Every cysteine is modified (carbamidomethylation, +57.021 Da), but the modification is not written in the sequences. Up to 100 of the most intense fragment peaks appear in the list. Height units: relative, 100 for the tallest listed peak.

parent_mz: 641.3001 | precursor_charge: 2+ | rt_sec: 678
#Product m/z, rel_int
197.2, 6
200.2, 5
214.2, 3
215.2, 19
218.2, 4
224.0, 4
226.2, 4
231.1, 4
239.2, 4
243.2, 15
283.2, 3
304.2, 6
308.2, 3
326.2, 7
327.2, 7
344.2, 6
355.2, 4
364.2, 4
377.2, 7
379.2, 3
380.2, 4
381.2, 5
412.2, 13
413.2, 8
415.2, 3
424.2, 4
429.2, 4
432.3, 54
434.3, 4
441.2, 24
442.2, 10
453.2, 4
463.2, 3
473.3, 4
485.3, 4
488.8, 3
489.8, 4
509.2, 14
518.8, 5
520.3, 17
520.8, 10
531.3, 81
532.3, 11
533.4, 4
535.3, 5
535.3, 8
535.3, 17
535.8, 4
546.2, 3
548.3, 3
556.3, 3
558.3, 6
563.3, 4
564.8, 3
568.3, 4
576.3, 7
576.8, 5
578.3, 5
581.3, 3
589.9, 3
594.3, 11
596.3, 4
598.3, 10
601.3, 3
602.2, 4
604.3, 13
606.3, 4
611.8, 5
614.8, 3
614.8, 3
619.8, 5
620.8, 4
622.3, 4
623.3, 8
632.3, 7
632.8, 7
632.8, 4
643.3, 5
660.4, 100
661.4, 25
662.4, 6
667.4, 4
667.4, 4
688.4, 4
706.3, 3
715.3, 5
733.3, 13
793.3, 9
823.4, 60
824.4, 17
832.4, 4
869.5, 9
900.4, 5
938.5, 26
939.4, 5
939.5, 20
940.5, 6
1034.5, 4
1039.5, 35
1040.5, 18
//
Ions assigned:
304.2,y2 +ER
432.3,y3 +Q
531.3,y4 +V
660.4,y5 +E
823.4,y6 +Y
412.2,y6²⁺
938.5,y7 +D
1039.5,y8 +T
520.3,y8²⁺
243.2,b2 +EL
344.2,b3 +T
622.3,b5 +DY
415.2,y3-NH3
643.3,y5-NH3
326.2,b3-H2O
441.2,b4-H2O
604.3,b5-H2O
733.3,b6-H2O
832.4,b7-H2O
215.2,a2
594.3,a5
532.3,y4 M+1
661.4,y5 M+1
824.4,y6 M+1
939.4,y7 M+1
1040.5,y8 M+1
Suggested sequence: ELTDYEVQER
Estimated confidence: very high
Lower-ranked matches: nothing close
Chemical formula: C54H84N14O22
Explained intensity: 60%
Cleavages seen: 7 of 9
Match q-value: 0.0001
Taxon: Saccharomyces cerevisiae

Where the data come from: The sample was obtained from Saccharomyces cerevisiae. Recorded for this sample: strain: BY4741; material: isolated vacuoles; genotype: vps35 deletion; time: stationary phase. Proteolysis: trypsin. The fragment scans are low resolution (about ±0.5 m/z).